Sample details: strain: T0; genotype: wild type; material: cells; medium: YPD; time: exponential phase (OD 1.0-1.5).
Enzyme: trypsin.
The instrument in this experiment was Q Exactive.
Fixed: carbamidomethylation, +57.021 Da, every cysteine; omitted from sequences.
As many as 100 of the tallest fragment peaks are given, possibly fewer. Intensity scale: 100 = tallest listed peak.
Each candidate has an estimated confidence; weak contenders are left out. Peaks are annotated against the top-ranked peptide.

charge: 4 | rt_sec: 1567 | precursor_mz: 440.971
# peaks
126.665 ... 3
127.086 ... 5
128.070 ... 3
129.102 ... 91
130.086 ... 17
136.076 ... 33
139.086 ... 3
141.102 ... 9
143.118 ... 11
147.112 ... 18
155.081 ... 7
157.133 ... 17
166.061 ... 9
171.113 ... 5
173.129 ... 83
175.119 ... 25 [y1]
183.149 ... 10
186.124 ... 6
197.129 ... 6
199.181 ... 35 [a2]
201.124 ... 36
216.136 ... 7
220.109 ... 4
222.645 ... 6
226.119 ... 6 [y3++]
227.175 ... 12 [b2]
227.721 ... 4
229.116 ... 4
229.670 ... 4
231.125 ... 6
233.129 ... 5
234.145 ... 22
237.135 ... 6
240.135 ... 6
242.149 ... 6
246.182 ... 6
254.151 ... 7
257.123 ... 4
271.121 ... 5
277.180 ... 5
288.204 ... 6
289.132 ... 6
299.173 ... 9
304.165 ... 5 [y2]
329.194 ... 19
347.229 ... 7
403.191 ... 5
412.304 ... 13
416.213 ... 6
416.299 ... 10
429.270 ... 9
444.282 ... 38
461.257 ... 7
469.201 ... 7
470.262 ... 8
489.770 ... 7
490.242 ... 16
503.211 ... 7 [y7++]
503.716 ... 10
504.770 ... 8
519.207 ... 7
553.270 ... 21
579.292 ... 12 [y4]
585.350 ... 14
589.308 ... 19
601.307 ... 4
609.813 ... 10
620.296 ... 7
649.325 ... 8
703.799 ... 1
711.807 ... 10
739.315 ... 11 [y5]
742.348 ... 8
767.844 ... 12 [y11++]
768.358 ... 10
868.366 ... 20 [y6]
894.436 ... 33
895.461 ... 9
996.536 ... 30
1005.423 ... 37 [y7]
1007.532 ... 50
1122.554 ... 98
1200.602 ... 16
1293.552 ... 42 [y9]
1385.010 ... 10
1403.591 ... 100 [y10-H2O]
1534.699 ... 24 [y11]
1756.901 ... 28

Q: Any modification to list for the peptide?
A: None.

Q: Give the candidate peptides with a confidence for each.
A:
1. ILLQCKHECQFER (prob. 99%)

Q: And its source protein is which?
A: CID domain-containing protein (CAALFM_C210700CA, Q5A5P9), residues 166 to 178.